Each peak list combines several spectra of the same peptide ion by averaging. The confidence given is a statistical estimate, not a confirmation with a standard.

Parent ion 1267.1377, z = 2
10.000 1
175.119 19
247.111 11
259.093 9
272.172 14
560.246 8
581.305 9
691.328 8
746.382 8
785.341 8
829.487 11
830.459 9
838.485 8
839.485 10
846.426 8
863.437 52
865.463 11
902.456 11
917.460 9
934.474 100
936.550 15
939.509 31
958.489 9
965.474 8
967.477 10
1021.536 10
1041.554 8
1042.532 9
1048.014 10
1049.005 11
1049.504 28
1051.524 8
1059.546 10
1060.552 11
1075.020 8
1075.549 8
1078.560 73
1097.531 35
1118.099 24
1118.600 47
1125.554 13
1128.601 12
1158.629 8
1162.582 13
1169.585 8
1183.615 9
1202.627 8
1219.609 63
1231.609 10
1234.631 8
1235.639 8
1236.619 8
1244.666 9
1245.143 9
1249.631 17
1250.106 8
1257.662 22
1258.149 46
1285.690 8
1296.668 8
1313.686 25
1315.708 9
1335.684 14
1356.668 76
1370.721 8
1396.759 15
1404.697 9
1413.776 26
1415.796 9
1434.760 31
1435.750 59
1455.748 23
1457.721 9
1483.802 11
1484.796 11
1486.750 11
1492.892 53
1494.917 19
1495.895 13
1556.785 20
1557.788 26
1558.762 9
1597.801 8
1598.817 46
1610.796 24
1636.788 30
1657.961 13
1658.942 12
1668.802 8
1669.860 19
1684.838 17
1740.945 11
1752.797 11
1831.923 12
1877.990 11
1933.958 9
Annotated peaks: {"y1+": 175.119, "y5+": 581.305, "y8+": 863.437, "y9-NH3+": 917.460, "y9+": 934.474, "y10+": 1049.504, "y20++": 1075.020, "y21++": 1125.554, "y11+": 1162.582, "y12+": 1219.609, "precursor-H2O++": 1258.149, "b12-H2O+": 1296.668, "y13+": 1356.668, "y14+": 1455.748, "y15+": 1556.785, "y15+ 13C": 1557.788, "y16+": 1684.838, "y17+": 1831.923}
Sequences that fit:
* LGLTN(+0.98)TTFQTVHGLDAPGQFSTAR (confidence 99%)
Theoretical neutral mass: 2532.2609 Da
Matched intensity: 32%
From protein: D-alanyl-D-alanine carboxypeptidase DacC (dacC, P08506)
Position in protein: 162-185
Order not fixed by the main ion series: L1-L3, N5-T7, P17-Q19, F20-A23

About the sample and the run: Source organism: Escherichia coli. The spectra were recorded with HCD fragmentation.